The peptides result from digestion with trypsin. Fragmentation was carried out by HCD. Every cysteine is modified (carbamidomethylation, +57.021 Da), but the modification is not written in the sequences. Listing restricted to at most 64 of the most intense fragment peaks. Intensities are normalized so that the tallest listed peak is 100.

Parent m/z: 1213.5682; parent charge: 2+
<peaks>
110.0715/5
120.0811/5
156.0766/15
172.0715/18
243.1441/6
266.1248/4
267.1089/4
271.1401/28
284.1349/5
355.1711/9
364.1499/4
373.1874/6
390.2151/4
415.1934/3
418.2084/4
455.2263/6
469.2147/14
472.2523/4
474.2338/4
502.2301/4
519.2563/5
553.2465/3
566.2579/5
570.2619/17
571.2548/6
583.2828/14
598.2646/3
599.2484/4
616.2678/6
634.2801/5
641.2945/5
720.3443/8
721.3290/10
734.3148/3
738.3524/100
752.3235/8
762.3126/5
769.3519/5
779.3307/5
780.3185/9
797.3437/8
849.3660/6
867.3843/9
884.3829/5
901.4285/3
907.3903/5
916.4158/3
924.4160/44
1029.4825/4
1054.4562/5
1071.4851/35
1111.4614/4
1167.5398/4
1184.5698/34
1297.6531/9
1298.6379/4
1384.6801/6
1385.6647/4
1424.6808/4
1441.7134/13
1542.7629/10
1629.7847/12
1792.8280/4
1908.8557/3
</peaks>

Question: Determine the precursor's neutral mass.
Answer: Result 2425.122 Da; calc: (m/z − 1.00728) × 2.

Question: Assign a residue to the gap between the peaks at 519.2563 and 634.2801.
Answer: Here the gap is 115.0238, a match for aspartate (D) with its residue mass of 115.0269.

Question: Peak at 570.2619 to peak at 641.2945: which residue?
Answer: Observed difference: 71.0326. Matching residue: alanine (A). Residue mass: 71.0371.

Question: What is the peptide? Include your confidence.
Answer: GNVFTDYSTGSILFGEPATNAQH, probability 99%

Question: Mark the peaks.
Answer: 156.0766 -> y1, 284.1349 -> y2, 355.1711 -> y3, 469.2147 -> y4, 570.2619 -> y5, 641.2945 -> y6, 738.3524 -> y7, 924.4160 -> y9, 1071.4851 -> y10, 1184.5698 -> y11, 1297.6531 -> y12, 1384.6801 -> y13, 1441.7134 -> y14, 1542.7629 -> y15, 1629.7847 -> y16, 172.0715 -> b2, 271.1401 -> b3, 418.2084 -> b4, 519.2563 -> b5, 634.2801 -> b6, 797.3437 -> b7, 884.3829 -> b8, 266.1248 -> y2-H2O, 267.1089 -> y2-NH3, 720.3443 -> y7-H2O, 721.3290 -> y7-NH3, 907.3903 -> y9-NH3, 1054.4562 -> y10-NH3, 1167.5398 -> y11-NH3, 1424.6808 -> y14-NH3, 502.2301 -> b5-NH3, 616.2678 -> b6-H2O, 779.3307 -> b7-H2O, 780.3185 -> b7-NH3, 1111.4614 -> b11-H2O, 243.1441 -> a3, 390.2151 -> a4, 769.3519 -> a7, 364.1499 -> int. FTD, 415.1934 -> int. TNAQ, 455.2263 -> int. PATNA, 583.2828 -> int. PATNAQ, 110.0715 -> immonium H, 120.0811 -> immonium F